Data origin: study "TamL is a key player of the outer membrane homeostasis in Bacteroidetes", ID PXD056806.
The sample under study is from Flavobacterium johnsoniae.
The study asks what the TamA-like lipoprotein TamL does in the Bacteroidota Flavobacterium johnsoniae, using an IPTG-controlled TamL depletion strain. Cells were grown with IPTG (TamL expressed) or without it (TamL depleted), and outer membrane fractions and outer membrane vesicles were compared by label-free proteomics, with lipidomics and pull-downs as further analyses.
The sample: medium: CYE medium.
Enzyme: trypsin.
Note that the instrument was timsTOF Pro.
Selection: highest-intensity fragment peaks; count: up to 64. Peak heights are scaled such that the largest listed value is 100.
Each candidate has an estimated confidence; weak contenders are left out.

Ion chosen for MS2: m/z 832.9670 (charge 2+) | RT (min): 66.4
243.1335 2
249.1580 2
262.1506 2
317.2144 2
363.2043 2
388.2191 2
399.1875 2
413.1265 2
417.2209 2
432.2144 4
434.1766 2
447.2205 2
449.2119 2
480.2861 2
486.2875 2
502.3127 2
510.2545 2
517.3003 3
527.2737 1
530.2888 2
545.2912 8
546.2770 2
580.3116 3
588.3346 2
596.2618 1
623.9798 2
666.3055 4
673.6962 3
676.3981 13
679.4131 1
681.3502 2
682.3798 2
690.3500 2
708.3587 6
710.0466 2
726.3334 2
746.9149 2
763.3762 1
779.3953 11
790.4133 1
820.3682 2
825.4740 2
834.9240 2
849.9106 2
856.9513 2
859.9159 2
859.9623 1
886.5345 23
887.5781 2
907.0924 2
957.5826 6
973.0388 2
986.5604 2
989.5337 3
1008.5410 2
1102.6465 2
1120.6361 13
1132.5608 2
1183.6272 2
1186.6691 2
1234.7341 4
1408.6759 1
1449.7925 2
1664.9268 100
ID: SKTDIYAPIPVYGLK
ID confidence: near certain, 99%
Elemental formula: C79H125N17O22
Precursor mass error: +0.6 ppm
Matched intensity: 68%
Backbone bonds with an ion: 8 of 14
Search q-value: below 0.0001
Precursor neutral mass: 1663.919 Da
Order not fixed by the main ion series: S1-K2, T3-D4, P8-I9, P10-V11, G13-K15
Labelled peaks: 1664.9268: precursor, 886.5345: y8, 676.3981: y6, 1120.6361: y10, 779.3953: b7, 545.2912: b5, 957.5826: y9, 708.3587: b6, 432.2144: b4, 989.5337: b9, 517.3003: a5, 1449.7925: y13, 690.3500: b6-H2O, 317.2144: y3, 480.2861: y4, 527.2737: b5-H2O